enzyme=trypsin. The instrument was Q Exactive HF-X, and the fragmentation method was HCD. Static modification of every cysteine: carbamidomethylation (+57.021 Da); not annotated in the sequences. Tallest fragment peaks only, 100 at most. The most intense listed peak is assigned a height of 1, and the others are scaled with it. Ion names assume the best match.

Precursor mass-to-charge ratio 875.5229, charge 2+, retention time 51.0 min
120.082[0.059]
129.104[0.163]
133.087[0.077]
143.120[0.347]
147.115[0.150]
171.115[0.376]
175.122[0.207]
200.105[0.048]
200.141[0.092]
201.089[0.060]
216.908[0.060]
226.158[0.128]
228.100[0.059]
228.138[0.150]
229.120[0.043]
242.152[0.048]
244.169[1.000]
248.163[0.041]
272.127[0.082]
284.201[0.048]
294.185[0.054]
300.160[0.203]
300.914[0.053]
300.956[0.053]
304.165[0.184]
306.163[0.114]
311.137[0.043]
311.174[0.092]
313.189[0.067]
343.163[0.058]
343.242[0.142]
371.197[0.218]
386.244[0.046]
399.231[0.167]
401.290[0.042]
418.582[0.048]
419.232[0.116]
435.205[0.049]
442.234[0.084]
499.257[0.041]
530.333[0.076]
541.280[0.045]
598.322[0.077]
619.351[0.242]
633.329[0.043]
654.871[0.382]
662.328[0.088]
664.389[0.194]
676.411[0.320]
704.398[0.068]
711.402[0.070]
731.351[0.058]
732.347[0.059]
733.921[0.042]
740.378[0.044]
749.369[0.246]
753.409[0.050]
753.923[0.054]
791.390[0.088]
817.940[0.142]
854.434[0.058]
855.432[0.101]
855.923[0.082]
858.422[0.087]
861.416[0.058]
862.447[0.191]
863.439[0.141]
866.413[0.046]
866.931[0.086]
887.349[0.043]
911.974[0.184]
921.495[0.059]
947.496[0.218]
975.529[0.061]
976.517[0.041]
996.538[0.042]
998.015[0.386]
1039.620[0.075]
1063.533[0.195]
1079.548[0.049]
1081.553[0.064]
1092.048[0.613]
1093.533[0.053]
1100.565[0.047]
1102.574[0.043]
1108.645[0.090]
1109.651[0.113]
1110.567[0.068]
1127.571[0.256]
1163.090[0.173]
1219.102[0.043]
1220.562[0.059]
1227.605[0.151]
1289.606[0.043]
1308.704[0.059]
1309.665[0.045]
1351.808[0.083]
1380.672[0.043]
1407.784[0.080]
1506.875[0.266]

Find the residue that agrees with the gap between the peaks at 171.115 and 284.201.
Gap 113.086: leucine or isoleucine (L/I), residue mass 113.084.

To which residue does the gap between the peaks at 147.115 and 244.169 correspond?
Between the peaks lies a gap of 97.054, matching proline (P), for which the residue mass is 97.053.

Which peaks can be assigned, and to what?
y1 +K (147.115) | y2 +P (244.169) | y3 +V (343.242) | y10 (1039.620) | y13 +PSK (1351.808) | y13(2+) (676.411) | y14(2+) +D (733.921) | b2 +LG (171.115) | b3 +L (284.201) | b4 +D (399.231) | b7 +PSK (711.402) | b10 +GEV (996.538) | b11 +L (1109.651) | b12(2+) +Q (619.351) | b13 +A (1308.704) | b13(2+) (654.871) | b14 +V (1407.784) | b14(2+) (704.398) | b15 +V (1506.875) | b15(2+) (753.923) | y1-H2O (129.104) | y2-H2O (226.158) | a2 (143.120) | int. PSK (313.189) | int. PSKGE (499.257) | int. PSKGEV (598.322)

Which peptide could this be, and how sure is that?
LGLDPSKGEVLQAVVPK - 0.99

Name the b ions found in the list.
b2, b3, b4, b7, b10, b11, b12, b13, b14 and b15.